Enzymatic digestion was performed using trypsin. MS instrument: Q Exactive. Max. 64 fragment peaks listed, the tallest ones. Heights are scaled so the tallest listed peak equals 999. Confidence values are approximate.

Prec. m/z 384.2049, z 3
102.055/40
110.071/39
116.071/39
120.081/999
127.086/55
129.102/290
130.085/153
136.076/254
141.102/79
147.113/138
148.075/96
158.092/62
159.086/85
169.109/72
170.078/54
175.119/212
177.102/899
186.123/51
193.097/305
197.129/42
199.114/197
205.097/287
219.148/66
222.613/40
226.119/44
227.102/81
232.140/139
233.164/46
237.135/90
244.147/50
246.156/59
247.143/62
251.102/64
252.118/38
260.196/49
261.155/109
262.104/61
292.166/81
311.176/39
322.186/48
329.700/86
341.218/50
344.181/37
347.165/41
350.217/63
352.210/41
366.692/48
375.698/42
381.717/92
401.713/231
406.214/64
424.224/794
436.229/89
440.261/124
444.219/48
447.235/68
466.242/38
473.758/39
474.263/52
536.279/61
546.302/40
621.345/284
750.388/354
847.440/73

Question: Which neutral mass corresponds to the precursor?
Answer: 1149.593 Da, obtained as 3 × (m/z − 1.00728).

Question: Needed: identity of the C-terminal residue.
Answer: Arginine [R].

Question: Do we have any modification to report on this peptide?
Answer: Yes (carbamidomethylation on K6).

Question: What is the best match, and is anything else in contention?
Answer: {"GFVPEK(+57.02)NFR": "fairly high, 90%"}

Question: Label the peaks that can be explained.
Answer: [(120.081, "F immonium"), (177.102, "a2"), (424.224, "y6²⁺"), (750.388, "y5"), (205.097, "b2"), (621.345, "y4"), (175.119, "y1"), (436.229, "y3"), (227.102, "PE internal"), (847.440, "y6"), (447.235, "K(+57.02)NF internal"), (219.148, "FV-CO internal"), (158.092, "y1-NH3"), (247.143, "FV internal"), (322.186, "y2"), (366.692, "y5-H2O²⁺"), (197.129, "VP internal"), (375.698, "y5²⁺"), (102.055, "E immonium"), (311.176, "y4²⁺"), (473.758, "y7²⁺")]

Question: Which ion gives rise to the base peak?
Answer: Identity of m/z 120.081: F immonium - the immonium ion of phenylalanine.